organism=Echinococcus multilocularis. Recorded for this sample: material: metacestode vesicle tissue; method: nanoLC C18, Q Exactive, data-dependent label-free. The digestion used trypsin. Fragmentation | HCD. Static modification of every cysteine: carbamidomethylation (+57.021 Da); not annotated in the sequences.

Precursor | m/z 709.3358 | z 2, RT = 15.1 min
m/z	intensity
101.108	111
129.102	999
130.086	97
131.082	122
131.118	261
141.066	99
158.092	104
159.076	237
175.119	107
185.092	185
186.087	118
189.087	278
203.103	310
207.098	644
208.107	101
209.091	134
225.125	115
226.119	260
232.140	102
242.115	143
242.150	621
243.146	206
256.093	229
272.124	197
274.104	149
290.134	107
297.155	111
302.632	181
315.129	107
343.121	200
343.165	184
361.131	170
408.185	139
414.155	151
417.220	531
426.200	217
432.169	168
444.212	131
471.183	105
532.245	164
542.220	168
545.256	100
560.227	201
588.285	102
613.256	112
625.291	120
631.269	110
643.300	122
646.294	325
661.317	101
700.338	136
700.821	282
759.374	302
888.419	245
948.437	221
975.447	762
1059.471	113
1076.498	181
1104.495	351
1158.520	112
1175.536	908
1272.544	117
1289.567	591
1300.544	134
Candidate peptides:
1) KNAESELNDANGR: 0.99
PTMs: none
Theoretical neutral mass: 1416.6593 Da
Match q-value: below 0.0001
Protein match: Paramyosin (EmuJ_000763300, A0A068YCY6)
Location: 613-625
Peak identities: 1175.536: y11 | 975.447: y9 | 1289.567: y12 | 417.220: y4 | 1104.495: y10 | 646.294: y6 | 759.374: y7 | 700.821: precursor-NH3^2+ | 226.119: b2-NH3 | 888.419: y8 | 426.200: b4-NH3 | 243.146: b2 | 532.245: y5 | 700.338: precursor-H2O^2+ | 444.212: internal SELN | 186.087: internal NA | 1272.544: y12-NH3 | 1158.520: y11-NH3 | 101.108: a1 | 297.155: b3-NH3 | 175.119: y1 | 315.129: y6-NH3^2+ | 158.092: y1-NH3 | 232.140: y2